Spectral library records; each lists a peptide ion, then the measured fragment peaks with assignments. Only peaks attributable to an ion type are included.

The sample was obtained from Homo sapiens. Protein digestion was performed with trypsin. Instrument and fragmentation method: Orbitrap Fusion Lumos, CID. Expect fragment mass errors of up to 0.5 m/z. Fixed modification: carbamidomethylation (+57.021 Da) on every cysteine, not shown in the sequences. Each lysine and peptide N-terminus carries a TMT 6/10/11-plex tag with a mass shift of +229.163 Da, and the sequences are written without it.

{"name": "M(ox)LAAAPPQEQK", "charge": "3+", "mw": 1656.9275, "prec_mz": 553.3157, "mz": [376.29, 469.56, 478.36, 504.40, 505.49, 533.34, 577.91, 632.43, 703.50, 704.47, 858.55], "RelativeIntensity": [9, 8, 100, 10, 3, 2, 8, 7, 60, 4, 6], "ann": ["y1", "y6-H2O 2+", "y6 2+", "y2", "y2 13C", "a3", "b9 2+", "b4", "b5", "b5 13C", "y5"]}
Match confidence: 99%